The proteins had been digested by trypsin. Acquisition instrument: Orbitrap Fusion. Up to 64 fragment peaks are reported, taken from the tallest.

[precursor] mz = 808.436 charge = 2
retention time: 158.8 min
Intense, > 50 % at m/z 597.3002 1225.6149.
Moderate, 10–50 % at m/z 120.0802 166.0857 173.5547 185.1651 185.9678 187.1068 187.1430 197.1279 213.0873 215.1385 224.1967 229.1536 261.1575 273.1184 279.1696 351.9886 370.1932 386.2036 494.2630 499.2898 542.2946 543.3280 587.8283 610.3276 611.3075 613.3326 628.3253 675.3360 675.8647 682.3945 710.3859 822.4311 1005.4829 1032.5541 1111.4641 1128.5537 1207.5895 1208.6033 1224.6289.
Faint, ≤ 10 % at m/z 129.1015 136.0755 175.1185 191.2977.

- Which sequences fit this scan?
  TINGLEPINSGQILF (99%)

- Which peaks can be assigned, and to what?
  120.0802 [imm(F)], 166.0857 [y1+], 187.1430 [a2+], 197.1279 [b2-H2O+], 215.1385 [b2+], 261.1575 [y2-H2O+], 273.1184 [int. SGQ], 279.1696 [y2+], 386.2036 [b4+], 499.2898 [b5+], 597.3002 [int. PINSGQ], 610.3276 [b6-H2O+], 611.3075 [b6-NH3+], 628.3253 [b6+], 1207.5895 [b12-NH3+], 1208.6033 [b12-NH3+ 13C], 1224.6289 [b12+]